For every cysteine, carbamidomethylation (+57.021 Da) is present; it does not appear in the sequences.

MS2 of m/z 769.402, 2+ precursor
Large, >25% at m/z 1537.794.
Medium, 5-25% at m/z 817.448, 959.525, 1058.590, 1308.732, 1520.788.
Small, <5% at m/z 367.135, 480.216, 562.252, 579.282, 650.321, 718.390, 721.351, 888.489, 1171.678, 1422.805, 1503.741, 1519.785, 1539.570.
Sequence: DNHIVAAGSITNAVR
Chance of being right: 99%
Monoisotopic mass: 1536.8009 Da
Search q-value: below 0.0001
Protein: Nicotinate-nucleotide pyrophosphorylase [carboxylating] (PDIGIT_LOCUS12159, A0A9W4XSH2)
Location: 178-192
Stretches of unproven order: D1-N2, G8-R15
Marked peaks:
367.135,b3
480.216,b4
562.252,b5-NH3
579.282,b5
650.321,b6
721.351,b7
817.448,y8
888.489,y9
959.525,y10
1058.590,y11
1171.678,y12
1308.732,y13
1537.794,p

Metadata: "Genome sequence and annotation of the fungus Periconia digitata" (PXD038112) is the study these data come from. Organism(s): Periconia digitata. Peptides were produced with trypsin as the protease. The mass spectrometer was timsTOF Pro.